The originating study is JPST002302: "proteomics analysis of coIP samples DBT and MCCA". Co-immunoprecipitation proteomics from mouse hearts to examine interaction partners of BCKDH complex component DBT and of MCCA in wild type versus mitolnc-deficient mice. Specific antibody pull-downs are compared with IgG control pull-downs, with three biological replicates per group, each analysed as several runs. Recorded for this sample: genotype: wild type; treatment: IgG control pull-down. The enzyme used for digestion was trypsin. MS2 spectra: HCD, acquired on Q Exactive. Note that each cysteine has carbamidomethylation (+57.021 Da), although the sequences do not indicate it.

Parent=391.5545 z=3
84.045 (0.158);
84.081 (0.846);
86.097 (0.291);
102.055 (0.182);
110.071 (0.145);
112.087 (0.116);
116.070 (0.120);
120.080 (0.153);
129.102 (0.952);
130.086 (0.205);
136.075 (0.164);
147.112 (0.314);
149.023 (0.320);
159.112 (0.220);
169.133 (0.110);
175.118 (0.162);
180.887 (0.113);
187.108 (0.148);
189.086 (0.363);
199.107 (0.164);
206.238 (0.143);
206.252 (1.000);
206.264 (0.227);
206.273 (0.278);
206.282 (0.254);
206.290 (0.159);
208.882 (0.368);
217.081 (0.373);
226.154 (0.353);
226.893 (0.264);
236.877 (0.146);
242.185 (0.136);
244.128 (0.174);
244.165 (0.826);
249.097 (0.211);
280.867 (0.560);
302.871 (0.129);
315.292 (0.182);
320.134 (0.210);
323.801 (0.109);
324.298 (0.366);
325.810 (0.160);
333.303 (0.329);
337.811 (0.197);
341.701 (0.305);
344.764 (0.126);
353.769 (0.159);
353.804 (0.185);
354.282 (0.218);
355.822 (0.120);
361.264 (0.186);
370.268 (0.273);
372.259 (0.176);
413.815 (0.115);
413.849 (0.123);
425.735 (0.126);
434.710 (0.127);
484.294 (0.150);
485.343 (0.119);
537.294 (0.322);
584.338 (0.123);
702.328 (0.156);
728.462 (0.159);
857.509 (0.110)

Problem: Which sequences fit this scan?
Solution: VSEEDKLKPK (prob. 99%)

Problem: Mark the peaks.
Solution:
imm(E-H2O): 84.045
imm(K-NH3): 84.081
imm(L/I): 86.097
imm(E): 102.055
y1-H2O: 129.102
y1-NH3: 130.086
y1: 147.112
a2: 159.112
b2: 187.108
y2-H2O: 226.154
y2: 244.165
y3: 372.259
y4: 485.343
y9++: 537.294
y6: 728.462
y7: 857.509

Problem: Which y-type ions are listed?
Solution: y1, y2, y3, y4, y6, y7 and y9.

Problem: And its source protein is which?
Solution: Probable leucine--tRNA ligase, mitochondrial (Lars2, Q8VDC0), residues 73 to 82.

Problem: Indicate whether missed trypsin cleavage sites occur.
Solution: The chain stayed uncut after K6, which makes 1.

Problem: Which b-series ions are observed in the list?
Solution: b2.